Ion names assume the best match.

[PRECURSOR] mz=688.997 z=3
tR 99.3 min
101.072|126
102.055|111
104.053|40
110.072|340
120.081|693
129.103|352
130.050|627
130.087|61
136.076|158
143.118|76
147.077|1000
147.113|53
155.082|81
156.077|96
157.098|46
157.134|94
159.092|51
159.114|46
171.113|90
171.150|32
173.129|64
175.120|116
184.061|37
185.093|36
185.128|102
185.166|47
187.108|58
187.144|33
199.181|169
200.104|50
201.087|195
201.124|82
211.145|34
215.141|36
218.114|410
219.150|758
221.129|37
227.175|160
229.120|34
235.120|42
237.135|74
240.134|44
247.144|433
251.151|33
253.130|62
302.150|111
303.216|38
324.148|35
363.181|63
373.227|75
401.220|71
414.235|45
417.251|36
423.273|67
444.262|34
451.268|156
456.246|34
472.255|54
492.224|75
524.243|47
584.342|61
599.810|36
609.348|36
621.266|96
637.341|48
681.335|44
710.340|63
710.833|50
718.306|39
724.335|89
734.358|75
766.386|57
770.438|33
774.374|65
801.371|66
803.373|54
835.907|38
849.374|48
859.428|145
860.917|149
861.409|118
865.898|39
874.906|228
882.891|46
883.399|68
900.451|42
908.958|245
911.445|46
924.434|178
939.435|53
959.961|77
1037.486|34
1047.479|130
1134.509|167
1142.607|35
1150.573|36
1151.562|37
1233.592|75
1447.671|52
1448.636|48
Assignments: 147.077 -> y1 +Q, 218.114 -> y2 +A, 201.124 -> b2 +VT, 451.268 -> b4 +IH, 637.341 -> b5 +W, 766.386 -> b6 +E, 1447.671 -> b13, 724.335 -> b13^2, 801.371 -> b15^2 +PG, 874.906 -> b16^2 +F, 924.434 -> b17^2 +V, 959.961 -> b18^2 +A, 130.050 -> y1-NH3, 200.104 -> y2-H2O, 201.087 -> y2-NH3, 939.435 -> y10-NH3, 865.898 -> b16-H2O^2, 173.129 -> a2, 423.273 -> a4, 609.348 -> a5, 302.150 -> PGF internal, 401.220 -> PGFV internal, 472.255 -> PGFVA internal, 101.072 -> immonium Q, 102.055 -> immonium E, 110.072 -> immonium H, 120.081 -> immonium F, 159.092 -> immonium W
Possible sequences:
- VTIHWELDDGSGHPGFVAQ [99%]
Modifications: none | Molecular formula: C93H133N25O29 | Theoretical neutral mass: 2063.9701 Da | Explained intensity: 45% | Bond coverage: 9 of 18 | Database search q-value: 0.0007 | Precursor neutral mass: 2063.969 Da | Specificity: one end was not made by the enzyme

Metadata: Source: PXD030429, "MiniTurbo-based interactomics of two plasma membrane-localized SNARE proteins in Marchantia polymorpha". Sample species: Marchantia polymorpha. The protein sample was treated with trypsin for digestion. Instrument and fragmentation method: Q Exactive, HCD.